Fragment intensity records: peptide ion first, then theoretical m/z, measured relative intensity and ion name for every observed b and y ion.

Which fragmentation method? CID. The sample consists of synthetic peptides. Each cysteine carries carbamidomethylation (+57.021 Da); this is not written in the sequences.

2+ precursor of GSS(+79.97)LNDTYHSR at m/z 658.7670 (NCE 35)
ion 262.151: 100 [y2];
ion 312.059: 10 [b3];
ion 399.210: 160 [y3];
ion 446.699: 30 [y7²⁺];
ion 503.241: 999 [y8²⁺];
ion 539.186: 60 [b5];
ion 562.273: 130 [y4];
ion 586.740: 140 [y9²⁺];
ion 630.256: 80 [y10²⁺];
ion 663.321: 80 [y5];
ion 755.261: 10 [b7];
ion 778.348: 160 [y6];
ion 892.391: 210 [y7];
ion 1005.475: 330 [y8];
ion 1055.383: 50 [b9];
ion 1142.415: 10 [b10]

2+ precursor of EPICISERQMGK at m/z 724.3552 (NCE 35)
ion 335.175: 71 [y3];
ion 554.766: 214 [y9²⁺];
ion 611.308: 214 [y10²⁺];
ion 619.334: 285 [y5];
ion 651.302: 143 [b11²⁺];
ion 659.834: 999 [y11²⁺];
ion 835.409: 357 [y7];
ion 948.493: 143 [y8];
ion 1108.524: 143 [y9];
ion 1244.576: 71 [b10]

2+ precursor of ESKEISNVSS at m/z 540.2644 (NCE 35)
ion 193.082: 380 [y2];
ion 217.082: 20 [b2];
ion 292.150: 80 [y3];
ion 345.177: 20 [b3];
ion 406.193: 90 [y4];
ion 432.227: 40 [y8²⁺];
ion 444.227: 260 [b8²⁺];
ion 474.219: 250 [b4];
ion 475.743: 70 [y9²⁺];
ion 487.743: 999 [b9²⁺];
ion 493.225: 539 [y5];
ion 587.304: 320 [b5];
ion 606.309: 50 [y6];
ion 674.336: 70 [b6];
ion 735.352: 30 [y7];
ion 788.378: 100 [b7];
ion 863.447: 40 [y8];
ion 887.447: 629 [b8];
ion 974.479: 40 [b9]

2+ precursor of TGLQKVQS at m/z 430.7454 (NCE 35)
ion 159.076: 70 [b2];
ion 234.108: 130 [y2];
ion 272.160: 200 [b3];
ion 314.195: 20 [b6²⁺];
ion 333.177: 40 [y3];
ion 351.711: 420 [y6²⁺];
ion 378.224: 999 [b7²⁺];
ion 380.222: 30 [y7²⁺];
ion 400.219: 220 [b4];
ion 461.272: 200 [y4];
ion 528.314: 50 [b5];
ion 589.330: 490 [y5];
ion 627.382: 300 [b6];
ion 702.414: 100 [y6];
ion 755.441: 170 [b7];
ion 759.436: 40 [y7]